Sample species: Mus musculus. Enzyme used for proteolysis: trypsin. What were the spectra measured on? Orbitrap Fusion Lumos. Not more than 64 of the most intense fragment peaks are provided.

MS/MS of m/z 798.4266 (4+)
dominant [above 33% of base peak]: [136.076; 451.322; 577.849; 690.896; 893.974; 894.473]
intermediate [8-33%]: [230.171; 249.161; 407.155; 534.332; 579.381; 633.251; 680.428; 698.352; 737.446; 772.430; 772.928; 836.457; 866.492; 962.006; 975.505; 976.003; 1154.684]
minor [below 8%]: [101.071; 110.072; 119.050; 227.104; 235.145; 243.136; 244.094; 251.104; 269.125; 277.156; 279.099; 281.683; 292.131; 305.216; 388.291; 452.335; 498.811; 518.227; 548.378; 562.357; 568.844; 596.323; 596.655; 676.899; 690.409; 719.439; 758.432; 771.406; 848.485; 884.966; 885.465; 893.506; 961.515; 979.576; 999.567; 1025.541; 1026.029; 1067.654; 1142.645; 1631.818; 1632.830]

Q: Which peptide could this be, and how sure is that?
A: [+304.2071]-K[+304.2071]MQASPEYQDYVYLEGTQK[+304.2071]
Match confidence: strong
Alternative assignments: none

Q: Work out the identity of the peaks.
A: [(101.071, "immonium Q"), (136.076, "immonium Y"), (227.104, "int PE"), (243.136, "int LE"), (244.094, "int QD"), (249.161, "int YL-CO"), (251.104, "int DY-CO"), (277.156, "int YL"), (279.099, "int DY"), (281.683, "y_2-NH3²⁺"), (292.131, "int YQ"), (305.216, "tag ion"), (407.155, "int YQD"), (451.322, "y_1"), (498.811, "b_3²⁺"), (518.227, "int PEYQ"), (534.332, "b_4²⁺"), (562.357, "y_2-NH3"), (568.844, "b_5-H2O²⁺"), (577.849, "b_5²⁺"), (579.381, "y_2"), (633.251, "int PEYQD"), (680.428, "y_3"), (690.896, "b_7²⁺"), (719.439, "y_4-H2O"), (737.446, "y_4"), (772.430, "b_8²⁺"), (772.928, "b_8²⁺+i"), (836.457, "b_9²⁺"), (848.485, "y_5-H2O"), (866.492, "y_5"), (884.966, "b_10-H2O²⁺"), (885.465, "b_10-NH3²⁺"), (893.974, "b_10²⁺"), (894.473, "b_10²⁺+i"), (975.505, "b_11²⁺"), (976.003, "b_11²⁺+i"), (979.576, "y_6"), (1067.654, "b_4"), (1142.645, "y_7"), (1154.684, "b_5")]